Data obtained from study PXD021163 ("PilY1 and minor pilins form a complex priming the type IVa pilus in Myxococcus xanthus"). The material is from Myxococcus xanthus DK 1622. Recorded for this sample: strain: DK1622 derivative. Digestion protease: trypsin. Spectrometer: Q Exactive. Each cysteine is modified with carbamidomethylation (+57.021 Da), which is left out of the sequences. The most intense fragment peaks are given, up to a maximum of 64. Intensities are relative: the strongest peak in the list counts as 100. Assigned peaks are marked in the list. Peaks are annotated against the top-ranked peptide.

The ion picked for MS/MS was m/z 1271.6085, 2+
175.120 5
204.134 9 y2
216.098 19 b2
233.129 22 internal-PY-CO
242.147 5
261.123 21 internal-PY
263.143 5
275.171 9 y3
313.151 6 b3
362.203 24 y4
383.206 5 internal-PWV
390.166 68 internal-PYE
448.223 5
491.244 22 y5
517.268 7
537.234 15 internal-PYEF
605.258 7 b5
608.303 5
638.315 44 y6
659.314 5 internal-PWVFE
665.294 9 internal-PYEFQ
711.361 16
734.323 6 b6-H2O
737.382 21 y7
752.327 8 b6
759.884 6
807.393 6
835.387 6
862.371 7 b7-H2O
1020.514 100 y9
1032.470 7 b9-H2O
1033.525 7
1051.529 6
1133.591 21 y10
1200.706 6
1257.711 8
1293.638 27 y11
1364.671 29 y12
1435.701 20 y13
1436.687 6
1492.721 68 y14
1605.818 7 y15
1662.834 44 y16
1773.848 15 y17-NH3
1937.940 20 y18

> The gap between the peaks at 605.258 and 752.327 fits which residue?
Measured gap 147.069 versus residue mass 147.068: a match to phenylalanine (F).

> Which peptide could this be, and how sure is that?
1) TNPYEFQGLGAACLPWVFESAGK - 0.99

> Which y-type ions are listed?
y2, y3, y4, y5, y6, y7, y9, y10, y11, y12, y13, y14, y15, y16 and y18.

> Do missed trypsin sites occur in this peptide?
Missed sites: 0.

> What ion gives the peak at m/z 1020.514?
The annotation at m/z 1020.514 is y9, which stands for the last 9 residues (PWVFESAGK), charge 1+.